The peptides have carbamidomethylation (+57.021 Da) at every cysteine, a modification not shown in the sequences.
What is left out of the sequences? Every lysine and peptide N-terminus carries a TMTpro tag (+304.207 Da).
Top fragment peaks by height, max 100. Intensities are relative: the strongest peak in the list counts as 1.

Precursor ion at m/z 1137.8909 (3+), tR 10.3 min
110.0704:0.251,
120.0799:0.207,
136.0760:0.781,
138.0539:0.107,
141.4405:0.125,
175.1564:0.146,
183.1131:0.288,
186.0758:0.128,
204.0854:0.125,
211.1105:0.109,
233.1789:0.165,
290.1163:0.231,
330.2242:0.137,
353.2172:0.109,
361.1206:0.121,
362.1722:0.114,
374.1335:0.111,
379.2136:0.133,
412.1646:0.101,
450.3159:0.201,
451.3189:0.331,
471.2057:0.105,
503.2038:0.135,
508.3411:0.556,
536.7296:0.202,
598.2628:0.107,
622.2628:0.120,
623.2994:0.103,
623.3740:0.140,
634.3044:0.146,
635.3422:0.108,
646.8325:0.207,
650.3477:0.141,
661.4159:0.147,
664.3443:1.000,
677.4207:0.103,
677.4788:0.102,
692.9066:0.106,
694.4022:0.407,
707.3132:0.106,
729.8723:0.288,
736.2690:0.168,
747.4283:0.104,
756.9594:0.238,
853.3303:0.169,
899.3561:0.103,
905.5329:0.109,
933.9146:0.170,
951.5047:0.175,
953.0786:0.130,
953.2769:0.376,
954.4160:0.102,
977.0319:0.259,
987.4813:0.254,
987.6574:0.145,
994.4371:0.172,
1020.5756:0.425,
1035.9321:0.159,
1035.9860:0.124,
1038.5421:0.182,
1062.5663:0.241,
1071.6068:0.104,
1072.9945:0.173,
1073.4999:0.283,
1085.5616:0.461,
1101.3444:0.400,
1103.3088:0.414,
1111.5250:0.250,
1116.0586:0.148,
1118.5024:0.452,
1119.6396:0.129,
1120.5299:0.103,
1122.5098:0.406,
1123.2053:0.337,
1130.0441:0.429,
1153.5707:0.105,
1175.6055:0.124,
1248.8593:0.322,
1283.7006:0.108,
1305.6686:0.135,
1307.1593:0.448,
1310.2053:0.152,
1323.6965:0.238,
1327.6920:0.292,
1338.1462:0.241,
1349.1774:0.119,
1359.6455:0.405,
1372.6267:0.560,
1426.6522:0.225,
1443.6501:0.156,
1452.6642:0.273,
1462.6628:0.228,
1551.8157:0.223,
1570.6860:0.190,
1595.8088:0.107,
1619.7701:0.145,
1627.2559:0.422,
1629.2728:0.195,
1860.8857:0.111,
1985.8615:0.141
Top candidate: LAAETSQGQHMGTDELDGLLCGEAN[Deamidated]GK, firm
PTMs: deamidation on N25
Elemental formula: C129[13C]14H233N35[15N]4O52S2
Calculated mass: 3410.6579 Da
Precursor error: -2.1 ppm
Share of listed intensity explained: 32%
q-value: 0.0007
Matched peaks: 451.3189 y1+, 508.3411 y2+, 623.3740 y3+, 694.4022 y4+, 1153.5707 y8+, 1323.6965 y10+, 1551.8157 y12+, 1111.5250 y18++, 1426.6522 y24++, 1062.5663 b8+, 1327.6920 b10+, 664.3443 b10++, 729.8723 b11++, 1860.8857 b15+, 987.4813 b16++, 1073.4999 b18++, 1130.0441 b19++, 1359.6455 b23++, 1452.6642 b25++, 1305.6686 y10-H2O+, 1035.9860 b17-H2O++, 1443.6501 b25-H2O++, 290.1163 internal MGT, 110.0704 imm(H)

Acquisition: The sample is from Homo sapiens. Recorded for this sample: run type: fraction series; material: spinal cord tissue; extract: high-pH reversed-phase peptide fraction; fraction: 55. Protein cleavage by trypsin. Spectra from Orbitrap Astral, fragmentation method HCD.